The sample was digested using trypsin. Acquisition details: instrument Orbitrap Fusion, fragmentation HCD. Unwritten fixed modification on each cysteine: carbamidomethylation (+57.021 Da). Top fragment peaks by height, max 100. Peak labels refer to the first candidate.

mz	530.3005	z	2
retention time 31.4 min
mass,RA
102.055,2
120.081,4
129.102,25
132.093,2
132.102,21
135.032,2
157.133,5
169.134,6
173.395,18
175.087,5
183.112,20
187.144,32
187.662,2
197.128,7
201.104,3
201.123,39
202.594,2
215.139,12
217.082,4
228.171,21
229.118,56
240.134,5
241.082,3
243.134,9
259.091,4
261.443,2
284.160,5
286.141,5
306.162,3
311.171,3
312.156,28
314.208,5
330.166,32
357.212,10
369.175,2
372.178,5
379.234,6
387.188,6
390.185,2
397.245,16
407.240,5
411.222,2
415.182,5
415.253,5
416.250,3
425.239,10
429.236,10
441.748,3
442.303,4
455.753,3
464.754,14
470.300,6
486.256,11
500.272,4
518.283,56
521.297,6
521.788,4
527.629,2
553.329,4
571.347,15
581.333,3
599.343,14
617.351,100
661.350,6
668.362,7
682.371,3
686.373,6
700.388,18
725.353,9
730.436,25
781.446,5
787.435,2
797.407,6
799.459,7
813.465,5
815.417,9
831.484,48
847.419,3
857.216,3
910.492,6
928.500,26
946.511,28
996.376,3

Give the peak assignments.
- y1, 132.102
- y3, 390.185
- y4, 518.283
- y5, 617.351
- y6, 730.436
- y7, 831.484
- y7^2+, 416.250
- y8, 946.511
- b2, 229.118
- b3, 330.166
- b7, 799.459
- b8, 928.500
- b8^2+, 464.754
- y2-H2O, 243.134
- y3-H2O, 372.178
- y4-H2O, 500.272
- y5-H2O, 599.343
- y6-NH3^2+, 357.212
- y7-H2O, 813.465
- y7-H2O^2+, 407.240
- b3-H2O, 312.156
- b4-H2O, 425.239
- b7-H2O, 781.446
- b8-H2O, 910.492
- b8-H2O^2+, 455.753
- a2, 201.123
- p-H2O^2+, 521.297
- p-NH3^2+, 521.788
- internal TI-CO, 187.144
- internal TI-H2O, 197.128
- internal TI, 215.139
- internal DT, 217.082
- internal VK, 228.171
- internal EE-H2O, 241.082
- internal EE, 259.091
- internal TIV, 314.208
- internal KEE-H2O, 369.175
- internal KEE, 387.188
- internal DTIV, 429.236
- internal TIVK, 442.303
- internal IVKE, 470.300
- internal VKEE, 486.256
- E immonium, 102.055

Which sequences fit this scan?
LDTIVKEEL (0.99)

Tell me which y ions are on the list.
y1, y3, y4, y5, y6, y7 and y8.